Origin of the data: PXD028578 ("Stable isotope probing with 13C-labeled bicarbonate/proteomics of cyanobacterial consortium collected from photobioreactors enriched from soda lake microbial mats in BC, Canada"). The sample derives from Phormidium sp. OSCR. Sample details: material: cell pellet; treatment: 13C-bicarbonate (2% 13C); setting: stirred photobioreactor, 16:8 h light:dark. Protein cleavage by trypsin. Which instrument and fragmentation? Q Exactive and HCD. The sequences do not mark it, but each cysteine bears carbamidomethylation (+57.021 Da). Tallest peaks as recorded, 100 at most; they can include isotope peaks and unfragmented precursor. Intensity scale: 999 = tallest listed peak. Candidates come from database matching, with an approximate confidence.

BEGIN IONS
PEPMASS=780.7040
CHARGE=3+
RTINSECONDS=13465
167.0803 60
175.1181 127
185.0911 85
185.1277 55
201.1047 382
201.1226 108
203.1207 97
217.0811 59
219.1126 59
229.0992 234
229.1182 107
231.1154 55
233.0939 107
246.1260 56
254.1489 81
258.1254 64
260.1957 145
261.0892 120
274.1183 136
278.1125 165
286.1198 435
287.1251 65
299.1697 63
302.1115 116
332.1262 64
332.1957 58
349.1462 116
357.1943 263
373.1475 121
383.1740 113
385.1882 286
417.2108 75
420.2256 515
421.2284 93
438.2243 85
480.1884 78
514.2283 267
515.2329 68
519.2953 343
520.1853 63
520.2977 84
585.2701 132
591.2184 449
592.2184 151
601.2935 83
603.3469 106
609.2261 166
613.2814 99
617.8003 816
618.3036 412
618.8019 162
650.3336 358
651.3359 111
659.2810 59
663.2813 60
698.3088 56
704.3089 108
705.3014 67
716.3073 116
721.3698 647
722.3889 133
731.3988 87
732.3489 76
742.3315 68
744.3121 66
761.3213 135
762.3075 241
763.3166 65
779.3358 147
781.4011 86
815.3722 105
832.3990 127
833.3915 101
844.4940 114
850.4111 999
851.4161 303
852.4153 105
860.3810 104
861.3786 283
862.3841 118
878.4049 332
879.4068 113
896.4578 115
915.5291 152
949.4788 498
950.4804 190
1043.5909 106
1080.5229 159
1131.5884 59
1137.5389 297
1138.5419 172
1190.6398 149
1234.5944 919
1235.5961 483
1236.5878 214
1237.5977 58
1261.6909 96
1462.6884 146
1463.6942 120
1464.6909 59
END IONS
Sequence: EMYNALGVPMPGMVEAMVCLK [near certain, 99%]
Mods: only the fixed ones | Chemical formula: C101H166N24O29S5 | Mass error: +1.9 ppm | Intensity explained: 79% | Cleavages seen: 13 of 20 | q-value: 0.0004 | Order not shown by the fragments: E1-M2, Y3-A5, L6-V8, P9-M10, L20-K21
Annotation: 185.13 internal AL; 201.10 internal PM-CO; 201.12 internal VE-CO; 203.12 internal MV-CO; 229.10 internal PM; 229.12 internal VE; 231.12 internal MV; 233.09 a2; 246.13 internal CL-CO; 254.15 internal GVP; 260.20 y2; 261.09 b2; 274.12 internal CL; 278.11 internal YN; 286.12 internal MPG; 287.13 internal MPG isotope; 299.17 internal NAL; 332.13 internal EAM; 349.15 internal YNA; 383.17 internal PMPG; 385.19 internal GVPM; 420.23 y3; 421.23 y3 isotope; 480.19 internal MYNA; 514.23 internal PGMVE; 515.23 internal PGMVE isotope; 519.30 y4; 520.19 b4-H2O; 520.30 y4 isotope; 585.27 internal PGMVEA; 591.22 b5-H2O; 592.22 b5-H2O isotope; 609.23 b5; 613.28 internal PMPGMV; 617.80 y11++; 618.30 y11++ isotope; 618.80 y11++ 2nd isotope; 650.33 y5; 651.34 y5 isotope; 704.31 b6-H2O; 721.37 y6; 761.32 b7-H2O; 762.31 b7-NH3; 763.32 b7-NH3 isotope; 832.40 y7-H2O; 833.39 y7-NH3; 850.41 y7; 851.42 y7 isotope; 852.42 y7 2nd isotope; 861.38 b8-NH3; 862.38 b8-NH3 isotope; 878.40 b8; 879.41 b8 isotope; 949.48 y8; 950.48 y8 isotope; 1080.52 y9; 1137.54 y10; 1138.54 y10 isotope; 1234.59 y11; 1235.60 y11 isotope; 1462.69 y13; 1463.69 y13 isotope; 1464.69 y13 2nd isotope